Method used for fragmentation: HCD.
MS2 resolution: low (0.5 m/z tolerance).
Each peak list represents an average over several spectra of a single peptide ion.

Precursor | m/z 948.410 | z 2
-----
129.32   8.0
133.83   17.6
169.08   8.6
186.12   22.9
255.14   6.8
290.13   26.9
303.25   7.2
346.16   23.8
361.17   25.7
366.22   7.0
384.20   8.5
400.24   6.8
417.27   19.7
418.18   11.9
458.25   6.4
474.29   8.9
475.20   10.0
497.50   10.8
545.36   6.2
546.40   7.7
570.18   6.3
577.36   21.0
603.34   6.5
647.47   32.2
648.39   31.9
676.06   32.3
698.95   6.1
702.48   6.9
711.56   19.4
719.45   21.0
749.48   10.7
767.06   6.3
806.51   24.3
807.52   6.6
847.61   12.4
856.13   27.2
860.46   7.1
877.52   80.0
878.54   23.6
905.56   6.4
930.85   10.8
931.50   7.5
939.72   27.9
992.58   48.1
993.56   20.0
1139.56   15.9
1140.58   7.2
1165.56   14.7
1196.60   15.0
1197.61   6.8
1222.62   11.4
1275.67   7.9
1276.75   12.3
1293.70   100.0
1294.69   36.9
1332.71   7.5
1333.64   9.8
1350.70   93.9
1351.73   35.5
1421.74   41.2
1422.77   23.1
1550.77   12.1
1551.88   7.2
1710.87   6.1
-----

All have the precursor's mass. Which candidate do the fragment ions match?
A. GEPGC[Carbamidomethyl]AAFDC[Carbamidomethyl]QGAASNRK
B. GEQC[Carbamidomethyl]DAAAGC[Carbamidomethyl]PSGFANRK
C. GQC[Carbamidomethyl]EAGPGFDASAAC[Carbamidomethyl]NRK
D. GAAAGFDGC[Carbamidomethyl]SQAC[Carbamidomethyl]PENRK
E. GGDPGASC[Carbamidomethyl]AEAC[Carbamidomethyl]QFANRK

The answer is GQC[Carbamidomethyl]EAGPGFDASAAC[Carbamidomethyl]NRK, option C.

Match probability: 0.99
Interpreted peaks:
y12	1293.70
y13	1350.70
y8	877.52
y9	992.58
y14	1421.74
y12 M+1	1294.69
y13 M+1	1351.73
y13++	676.06
y12++	647.47
p-H2O++	939.72
y16++	856.13
y7	806.51
b3	346.16
y8 M+1	878.54
y14 M+1	1422.77
b2	186.12
y4	577.36
y6	719.45
y9 M+1	993.56
y3	417.27
y14++	711.56
y10	1139.56
y11	1196.60
y15	1550.77
b4	475.20
y13-NH3	1333.64
b2-NH3	169.08
y12-H2O	1275.67
b5	546.40
y13-H2O	1332.71
y2	303.25
y10 M+1	1140.58
y15 M+1	1551.88
y8-NH3	860.46
y11 M+1	1197.61
y3-NH3	400.24
y7 M+1	807.52
b6	603.34
b4-NH3	458.25
y15-H2O++	767.06
y16	1710.87